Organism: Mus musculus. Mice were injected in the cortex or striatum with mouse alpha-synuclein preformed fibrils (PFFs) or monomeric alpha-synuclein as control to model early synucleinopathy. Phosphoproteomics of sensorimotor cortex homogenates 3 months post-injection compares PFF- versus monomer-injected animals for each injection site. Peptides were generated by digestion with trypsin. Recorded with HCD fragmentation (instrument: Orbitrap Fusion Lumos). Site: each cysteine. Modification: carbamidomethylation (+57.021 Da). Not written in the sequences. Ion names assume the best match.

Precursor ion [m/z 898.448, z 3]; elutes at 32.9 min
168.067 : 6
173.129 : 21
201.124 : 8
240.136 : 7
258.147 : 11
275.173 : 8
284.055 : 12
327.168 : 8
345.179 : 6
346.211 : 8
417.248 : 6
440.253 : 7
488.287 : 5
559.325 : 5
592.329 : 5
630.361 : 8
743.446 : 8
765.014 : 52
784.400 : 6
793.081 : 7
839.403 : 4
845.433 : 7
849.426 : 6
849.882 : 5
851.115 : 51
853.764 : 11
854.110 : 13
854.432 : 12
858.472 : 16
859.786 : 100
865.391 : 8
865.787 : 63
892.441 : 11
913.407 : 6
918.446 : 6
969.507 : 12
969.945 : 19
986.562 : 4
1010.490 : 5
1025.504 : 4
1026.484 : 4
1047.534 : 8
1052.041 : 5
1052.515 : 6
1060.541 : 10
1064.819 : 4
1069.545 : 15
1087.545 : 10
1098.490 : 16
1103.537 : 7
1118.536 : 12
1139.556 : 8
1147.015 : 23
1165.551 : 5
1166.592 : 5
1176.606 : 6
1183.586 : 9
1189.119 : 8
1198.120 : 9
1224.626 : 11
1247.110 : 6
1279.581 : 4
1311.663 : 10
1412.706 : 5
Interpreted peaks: 275.173: y2 +QK; 346.211: y3 +A; 417.248: y4 +A; 488.287: y5 +A; 559.325: y6 +A; 630.361: y7 +A; 743.446: y8 +L; 858.472: y9 +D; 986.562: y10 +K; 1118.536: y21++; 1247.110: y24++ +GSL; 201.124: b2 +SI; 258.147: b3 +G; 345.179: b4 +S; 969.507: b9; 1224.626: b12 +PSA; 1311.663: b13 +S; 1412.706: b14 +T; 1103.537: b21++; 592.329: y12-H3PO4++; 1069.545: y21-H3PO4++; 1198.120: y24-H3PO4++; 240.136: b3-H2O; 327.168: b4-H2O; 440.253: b5-H2O; 1165.551: b23-H2O++; 173.129: a2; 865.787: precursor-H3PO4+++; 892.441: precursor-H2O+++
Potential peptides:
  SIGSLPEREPSASTS[Phospho]QKDLAAAAAQK, probability 0.95
Formula: C109H186N33O44P | Calculated monoisotopic mass: 2692.3069 Da | Bond coverage: 17 of 25 | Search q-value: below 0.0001 | Observed mass: 2692.322 Da